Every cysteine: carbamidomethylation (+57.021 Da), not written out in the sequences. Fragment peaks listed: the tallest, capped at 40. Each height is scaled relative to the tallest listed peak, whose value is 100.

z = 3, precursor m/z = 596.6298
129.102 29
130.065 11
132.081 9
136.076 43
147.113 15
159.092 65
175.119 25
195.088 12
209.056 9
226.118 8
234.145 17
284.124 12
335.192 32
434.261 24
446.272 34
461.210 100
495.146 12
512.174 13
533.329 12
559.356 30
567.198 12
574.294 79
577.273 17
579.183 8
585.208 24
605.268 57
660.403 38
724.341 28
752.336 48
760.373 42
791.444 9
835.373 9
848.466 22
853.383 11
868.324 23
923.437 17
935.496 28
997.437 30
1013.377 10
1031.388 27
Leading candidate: DREGFFTSGMTLGNKK
Certainty: 99%
Close rivals: none in contention
Molecular formula: C77H122N22O25S
Calculated mass: 1786.8672 Da
Precursor error: +0.2 ppm
Matched intensity: 38%
Bonds covered: 9 of 15
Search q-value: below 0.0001
Protein: Profilin (LOC127349888, A0A8C4DXK7)
Residues: 54-69
Observed mass: 1786.868 Da
Peak assignments: y1-18 129.102, y1 147.113, y4 446.272, y5 559.356, a5 577.273, b5 605.268, y6 660.403, a6 724.341, b6 752.336, y7 791.444, b7-18 835.373, y8 848.466, b7 853.383, y9 935.496, b9 997.437
Probably co-isolated: GHCETPGEYWLGNDR, charge 3, m/z 597.59; its peaks: y1 175.119, b2 195.088, y4 461.210, y5 574.294, b5 585.208, y6 760.373, b8 868.324, y7 923.437, b9 1031.388

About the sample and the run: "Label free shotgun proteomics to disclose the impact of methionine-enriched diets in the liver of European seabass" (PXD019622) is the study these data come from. The sample was taken from Dicentrarchus labrax. Liver protein extracted in urea/thiourea/CHAPS, 2-D cleanup, SP3 preparation, Trypsin/LysC digestion; nanoLC on 50 cm C18 EASY-Spray column coupled to Q Exactive, positive DDA top-10 HCD; TOP3 precursor-intensity label-free quantification. Sample conditions: material: liver; time: 85 days of feeding. The protease here was trypsin. Measured on Q Exactive.